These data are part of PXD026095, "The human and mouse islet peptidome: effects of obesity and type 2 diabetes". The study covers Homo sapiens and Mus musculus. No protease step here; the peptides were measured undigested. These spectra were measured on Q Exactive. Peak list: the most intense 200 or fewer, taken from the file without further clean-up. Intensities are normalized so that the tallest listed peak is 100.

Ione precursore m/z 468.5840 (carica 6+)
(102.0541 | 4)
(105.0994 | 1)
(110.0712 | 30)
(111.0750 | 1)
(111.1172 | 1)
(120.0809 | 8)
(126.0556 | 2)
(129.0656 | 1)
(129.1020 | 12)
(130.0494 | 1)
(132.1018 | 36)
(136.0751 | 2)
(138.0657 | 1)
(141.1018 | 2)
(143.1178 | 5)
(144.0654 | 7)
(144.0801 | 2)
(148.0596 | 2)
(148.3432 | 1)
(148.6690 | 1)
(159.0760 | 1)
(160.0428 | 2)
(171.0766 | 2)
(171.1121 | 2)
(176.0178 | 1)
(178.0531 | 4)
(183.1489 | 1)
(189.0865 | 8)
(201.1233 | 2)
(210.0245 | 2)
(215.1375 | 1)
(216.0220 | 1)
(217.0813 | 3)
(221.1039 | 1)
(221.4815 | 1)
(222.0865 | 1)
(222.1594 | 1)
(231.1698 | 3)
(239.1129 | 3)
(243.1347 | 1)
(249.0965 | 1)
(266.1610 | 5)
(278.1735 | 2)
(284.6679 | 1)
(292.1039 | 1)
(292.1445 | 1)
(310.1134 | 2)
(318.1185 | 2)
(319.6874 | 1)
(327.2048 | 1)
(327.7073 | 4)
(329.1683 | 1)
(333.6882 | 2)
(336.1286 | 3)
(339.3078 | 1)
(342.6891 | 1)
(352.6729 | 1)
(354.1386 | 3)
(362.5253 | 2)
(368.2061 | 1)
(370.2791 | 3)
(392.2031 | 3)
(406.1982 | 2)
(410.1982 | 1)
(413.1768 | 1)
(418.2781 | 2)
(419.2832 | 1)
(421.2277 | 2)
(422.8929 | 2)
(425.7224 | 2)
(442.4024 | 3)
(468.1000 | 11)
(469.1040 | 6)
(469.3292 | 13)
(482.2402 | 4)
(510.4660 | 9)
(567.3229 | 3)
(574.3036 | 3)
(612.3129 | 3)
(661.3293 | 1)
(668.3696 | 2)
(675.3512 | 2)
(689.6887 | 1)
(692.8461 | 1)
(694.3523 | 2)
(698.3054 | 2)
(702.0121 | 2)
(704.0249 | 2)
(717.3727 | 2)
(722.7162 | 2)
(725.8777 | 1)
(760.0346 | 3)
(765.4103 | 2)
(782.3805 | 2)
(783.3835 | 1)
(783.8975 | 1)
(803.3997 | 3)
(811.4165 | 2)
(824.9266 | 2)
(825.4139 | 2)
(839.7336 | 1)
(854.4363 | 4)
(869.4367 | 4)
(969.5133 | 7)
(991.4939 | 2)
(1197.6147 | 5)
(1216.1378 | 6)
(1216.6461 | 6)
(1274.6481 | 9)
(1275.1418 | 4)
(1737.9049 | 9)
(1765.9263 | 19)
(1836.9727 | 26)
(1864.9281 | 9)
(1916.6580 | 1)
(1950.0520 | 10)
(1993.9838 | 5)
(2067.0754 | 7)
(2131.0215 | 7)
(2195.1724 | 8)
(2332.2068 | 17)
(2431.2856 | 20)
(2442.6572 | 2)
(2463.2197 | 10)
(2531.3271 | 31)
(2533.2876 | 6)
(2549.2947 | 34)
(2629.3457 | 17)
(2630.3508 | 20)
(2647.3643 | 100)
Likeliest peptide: DTHKSEIAHRFKDLGEEHFKGLVL (99%)
Formula: C126H196N36O37 | Explained intensity: 20% | Backbone bonds with an ion: 13 of 23 | Species: Bos taurus
Peaks accounted for: 102.0541 [imm(E)], 110.0712 [imm(H)], 111.0750 [imm(H) isotope], 120.0809 [imm(F)], 132.1018 [y(1)], 189.0865 [a(2)], 217.0813 [b(2)], 231.1698 [y(2)], 336.1286 [b(3)-H2O], 354.1386 [b(3)], 406.1982 [b(7)^2], 482.2402 [b(4)], 698.3054 [b(6)], 717.3727 [b(12)-NH3^2], 725.8777 [b(12)^2], 760.0346 [b(19)^3], 1864.9281 [b(16)], 1993.9838 [b(17)], 2131.0215 [b(18)], 2463.2197 [b(21)]